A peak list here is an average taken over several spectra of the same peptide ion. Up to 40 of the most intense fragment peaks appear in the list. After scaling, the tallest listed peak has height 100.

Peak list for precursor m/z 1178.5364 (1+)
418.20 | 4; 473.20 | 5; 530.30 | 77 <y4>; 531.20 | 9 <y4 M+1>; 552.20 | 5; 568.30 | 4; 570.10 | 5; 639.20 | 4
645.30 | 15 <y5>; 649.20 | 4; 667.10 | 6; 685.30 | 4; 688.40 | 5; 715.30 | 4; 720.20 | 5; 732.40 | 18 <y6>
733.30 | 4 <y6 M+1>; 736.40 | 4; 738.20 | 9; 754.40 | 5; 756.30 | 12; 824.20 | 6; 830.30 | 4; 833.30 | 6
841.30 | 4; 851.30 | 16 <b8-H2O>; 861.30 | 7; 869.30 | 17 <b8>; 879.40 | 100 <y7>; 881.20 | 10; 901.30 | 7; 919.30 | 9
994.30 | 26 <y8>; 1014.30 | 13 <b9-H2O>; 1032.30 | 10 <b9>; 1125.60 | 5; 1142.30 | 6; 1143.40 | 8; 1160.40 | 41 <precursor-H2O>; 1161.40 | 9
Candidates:
1. AIDFSDGYYK (prob. 0.99)
Modifications: none | Molecular formula: C55H75N11O18 | Calculated monoisotopic mass: 1177.5292 Da | Cleavages seen: 7 of 9 | Protein match: Glutamine-binding periplasmic protein (glnH, P0AEQ3) | Organism: Escherichia coli | Residues whose order the peaks leave open: A1-I2, G7-Y8

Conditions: The biological source of the sample is Escherichia coli. Fragmentation mode: CID. Fragment masses are of low resolution, good to about 0.5 m/z.